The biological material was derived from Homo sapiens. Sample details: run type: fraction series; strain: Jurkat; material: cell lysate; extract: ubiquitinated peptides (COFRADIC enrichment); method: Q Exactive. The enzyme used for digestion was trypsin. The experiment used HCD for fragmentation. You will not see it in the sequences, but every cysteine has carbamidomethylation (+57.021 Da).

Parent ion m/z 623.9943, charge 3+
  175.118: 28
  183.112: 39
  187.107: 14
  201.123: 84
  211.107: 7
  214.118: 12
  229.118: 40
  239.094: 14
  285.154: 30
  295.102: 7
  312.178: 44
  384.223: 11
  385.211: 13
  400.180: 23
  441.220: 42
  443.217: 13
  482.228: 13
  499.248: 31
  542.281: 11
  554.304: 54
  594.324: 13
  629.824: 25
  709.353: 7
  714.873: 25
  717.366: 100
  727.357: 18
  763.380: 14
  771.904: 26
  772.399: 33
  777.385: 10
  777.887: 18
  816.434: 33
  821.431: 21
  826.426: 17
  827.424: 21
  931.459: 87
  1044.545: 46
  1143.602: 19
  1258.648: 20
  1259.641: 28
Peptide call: EVVNK[+42.0106]DVLDVYIEHR
Probability correct: 95%
Mods: acetylation on K5
Molecular formula: C83H132N22O27
Calculated monoisotopic mass: 1868.9632 Da
Precursor error: -1.2 ppm
Share of listed intensity explained: 84%
Backbone bonds with an ion: 13 of 14
Explained peaks:
y1 175.118
a2 201.123
b2-H2O 211.107
internal VN 214.118
b2 229.118
internal NK[+42.0106] 285.154
y2 312.178
internal VNK[+42.0106] 384.223
internal NK[+42.0106]D 400.180
y3 441.220
internal VNK[+42.0106]D 499.248
y4 554.304
b5-H2O 594.324
y10^2+ 629.824
b6-H2O 709.353
y11^2+ 714.873
y5 717.366
b6 727.357
y12-NH3^2+ 763.380
y12^2+ 771.904
y12^2+ isotope 772.399
y6 816.434
y13^2+ 821.431
b7 826.426
y7 931.459
y8 1044.545
y9 1143.602
y10 1258.648
y10 isotope 1259.641